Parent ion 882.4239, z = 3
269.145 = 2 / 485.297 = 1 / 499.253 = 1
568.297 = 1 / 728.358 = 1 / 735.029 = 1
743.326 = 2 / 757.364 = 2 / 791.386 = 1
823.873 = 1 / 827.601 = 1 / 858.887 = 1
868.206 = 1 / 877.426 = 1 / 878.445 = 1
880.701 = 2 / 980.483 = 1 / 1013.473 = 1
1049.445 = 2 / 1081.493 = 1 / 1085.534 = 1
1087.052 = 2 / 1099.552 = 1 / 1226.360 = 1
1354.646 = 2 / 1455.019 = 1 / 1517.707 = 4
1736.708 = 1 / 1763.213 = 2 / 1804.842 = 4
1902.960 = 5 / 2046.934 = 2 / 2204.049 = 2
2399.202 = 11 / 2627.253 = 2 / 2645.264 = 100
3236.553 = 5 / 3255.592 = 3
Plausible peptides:
1) MDPVHYPSLADKYESALEDLHSK (confidence 90%)
Modifications: none; Elemental formula: C117H177N29O39S; Mass error: +0.7 ppm; Bonds covered: 9 of 22; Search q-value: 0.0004; Organism: Homo sapiens; Order not fixed by the main ion series: M1-D2, P3-Y6, P7-K12, S15-A16, L20-K23
What each peak is: 2645.264 precursor | 2399.202 y(21) | 1902.960 y(17) | 1517.707 b(13) | 1804.842 b(16) | 743.326 b(6) | 2046.934 b(18) | 1354.646 b(12) | 823.873 b(14)++ | 728.358 y(6) | 858.887 b(15)-NH3++ | 1081.493 b(19)++

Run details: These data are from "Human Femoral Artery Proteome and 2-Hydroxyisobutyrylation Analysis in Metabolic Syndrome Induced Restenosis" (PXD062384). This sample is of Homo sapiens origin. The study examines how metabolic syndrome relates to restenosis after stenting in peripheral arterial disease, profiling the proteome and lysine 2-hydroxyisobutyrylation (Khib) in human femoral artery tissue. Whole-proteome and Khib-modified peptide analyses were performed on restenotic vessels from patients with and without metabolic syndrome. Peptides were produced with trypsin as the protease. Instrument for these spectra: timsTOF Pro. These are deconvoluted peaks, so an ion of higher charge, the precursor included, can appear at its 1+ m/z.